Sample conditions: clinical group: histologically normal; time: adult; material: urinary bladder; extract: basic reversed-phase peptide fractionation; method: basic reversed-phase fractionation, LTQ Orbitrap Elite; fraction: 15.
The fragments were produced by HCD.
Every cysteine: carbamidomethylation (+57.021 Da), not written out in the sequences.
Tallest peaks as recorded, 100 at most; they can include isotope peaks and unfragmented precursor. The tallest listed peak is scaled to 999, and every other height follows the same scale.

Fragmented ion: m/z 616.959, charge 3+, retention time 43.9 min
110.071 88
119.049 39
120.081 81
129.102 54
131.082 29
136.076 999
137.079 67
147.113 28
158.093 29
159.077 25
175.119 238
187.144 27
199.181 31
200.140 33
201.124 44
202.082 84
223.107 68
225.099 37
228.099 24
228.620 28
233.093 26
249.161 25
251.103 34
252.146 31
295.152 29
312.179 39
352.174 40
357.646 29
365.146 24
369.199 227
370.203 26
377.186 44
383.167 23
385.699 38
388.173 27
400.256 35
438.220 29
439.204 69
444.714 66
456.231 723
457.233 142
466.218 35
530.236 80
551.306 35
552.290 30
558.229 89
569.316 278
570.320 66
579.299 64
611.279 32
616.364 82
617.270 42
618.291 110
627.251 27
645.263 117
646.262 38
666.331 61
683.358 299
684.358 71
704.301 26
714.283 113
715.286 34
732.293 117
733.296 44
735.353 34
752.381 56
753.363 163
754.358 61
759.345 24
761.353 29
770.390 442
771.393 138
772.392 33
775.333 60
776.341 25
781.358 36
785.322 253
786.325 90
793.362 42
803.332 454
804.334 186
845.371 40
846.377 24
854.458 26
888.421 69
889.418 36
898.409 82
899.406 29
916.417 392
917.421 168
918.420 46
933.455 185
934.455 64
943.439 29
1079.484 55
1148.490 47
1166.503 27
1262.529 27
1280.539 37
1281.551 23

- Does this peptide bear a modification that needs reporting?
  Yes. On the peptide: deamidation on N4.

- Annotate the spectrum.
  175.119  y_1 +R
312.179  y_2 +H
369.199  y_3 +G
456.231  y_4 +S
228.620  y_4^2
569.316  y_5 +L
683.358  y_6 +N
770.390  y_7 +S
385.699  y_7^2
933.455  y_8 +Y
159.077  b_2 +AS
558.229  b_5 +FN[+0.9840]H
645.263  b_6 +S
732.293  b_7 +S
803.332  b_8 +A
916.417  b_9 +L
1079.484  b_10 +Y
1166.503  b_11 +S
158.093  y_1-17
295.152  y_2-17
352.174  y_3-17
438.220  y_4-18
439.204  y_4-17
551.306  y_5-18
552.290  y_5-17
666.331  y_6-17
752.381  y_7-18
753.363  y_7-17
377.186  y_7-17^2
627.251  b_6-18
714.283  b_7-18
357.646  b_7-18^2
785.322  b_8-18
898.409  b_9-18
131.082  a_2
530.236  a_5
617.270  a_6
704.301  a_7
775.333  a_8
888.421  a_9
611.279  precursor-17^3
201.124  internal LS
202.082  internal SN
223.107  internal YS-28
225.099  internal HS
233.093  internal YS-18
251.103  internal YS
365.146  internal YSN
383.167  internal HSSA
110.071  immonium H
120.081  immonium F
136.076  immonium Y
137.079  immonium Y iso1
370.203  y_3 iso1
457.233  y_4 iso1
570.320  y_5 iso1
646.262  b_6 iso1
684.358  y_6 iso1
715.286  b_7-18 iso1
733.296  b_7 iso1
771.393  y_7 iso1
772.392  y_7 iso2
776.341  a_8 iso1
786.325  b_8-18 iso1
804.334  b_8 iso1
889.418  a_9 iso1
899.406  b_9-18 iso1
917.421  b_9 iso1
918.420  b_9 iso2
934.455  y_8 iso1

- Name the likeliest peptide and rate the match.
  1) ASFN[+0.9840]HSSALYSNLSGHR [99%]

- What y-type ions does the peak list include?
  y1, y2, y3, y4, y5, y6, y7 and y8.

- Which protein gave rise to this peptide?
  Synemin (SYNM, O15061), residues 366 to 382.

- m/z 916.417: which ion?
  m/z 916.417: b_9, the first 9 residues (ASFNHSSAL), charge 1+.